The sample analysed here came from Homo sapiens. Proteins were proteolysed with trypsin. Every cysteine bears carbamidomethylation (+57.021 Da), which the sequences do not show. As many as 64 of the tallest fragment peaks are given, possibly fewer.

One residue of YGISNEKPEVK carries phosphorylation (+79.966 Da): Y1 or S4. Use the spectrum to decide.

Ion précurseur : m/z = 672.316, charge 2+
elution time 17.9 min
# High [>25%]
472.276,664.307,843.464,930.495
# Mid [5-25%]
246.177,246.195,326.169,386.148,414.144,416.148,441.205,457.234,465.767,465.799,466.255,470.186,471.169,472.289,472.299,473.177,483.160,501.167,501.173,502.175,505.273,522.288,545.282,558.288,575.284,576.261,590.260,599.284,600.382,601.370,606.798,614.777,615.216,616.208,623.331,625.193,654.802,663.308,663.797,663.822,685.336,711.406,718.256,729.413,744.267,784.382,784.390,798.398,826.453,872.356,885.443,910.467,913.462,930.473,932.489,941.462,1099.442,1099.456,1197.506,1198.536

Y1 fits b(3) at 414.144, y(9)^2 at 522.288 and y(8) at 930.495; the alternative, S4, fails to. The modification lies on Y1, hence Y[+79.9663]GISNEKPEVK.

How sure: almost certain, 99%
Peak labels:
- y(8), 930.495
- y(7), 843.464
- y(4), 472.276
- p-H2O^2, 663.308
- a(3), 386.148
- y(8)-NH3, 913.462
- b(7), 872.356
- b(6), 744.267
- y(9)^2, 522.288
- b(5), 615.216
- internal PEV, 326.169
- b(10)-H2O^2, 590.260
- y(6), 729.413
- p-H3PO4^2, 623.331
- y(8)-NH3^2, 457.234
- b(4)-H2O, 483.160
- a(4), 473.177
- b(4), 501.173
- b(3), 414.144
- y(5), 600.382
- b(10), 1197.506
- p-NH3^2, 663.797
- y(6)-H2O, 711.406
- y(2), 246.177